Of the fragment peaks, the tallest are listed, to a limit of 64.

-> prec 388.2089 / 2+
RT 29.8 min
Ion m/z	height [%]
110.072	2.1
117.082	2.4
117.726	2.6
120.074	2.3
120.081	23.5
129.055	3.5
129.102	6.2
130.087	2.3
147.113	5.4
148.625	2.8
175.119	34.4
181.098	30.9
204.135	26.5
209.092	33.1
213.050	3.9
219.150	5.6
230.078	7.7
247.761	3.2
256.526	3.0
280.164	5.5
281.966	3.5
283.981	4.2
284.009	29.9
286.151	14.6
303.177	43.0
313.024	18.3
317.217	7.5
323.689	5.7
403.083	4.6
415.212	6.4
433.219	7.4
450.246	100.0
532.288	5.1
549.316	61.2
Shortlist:
- EPVFQR, probability 99%
Elemental formula: C35H54N10O10
Mass error: +1.0 ppm
Backbone bonds with an ion: 5 of 5
Residues the ladder does not order: none
Marked peaks: 120.081 immonium F; 175.119 y(1); 209.092 b(2)-H2O; 286.151 y(2)-NH3; 303.177 y(2); 323.689 y(5)^2+; 433.219 y(3)-NH3; 450.246 y(3); 532.288 y(4)-NH3; 549.316 y(4)

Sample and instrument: Sample: Homo sapiens. Enzyme: trypsin. Fragmentation by HCD.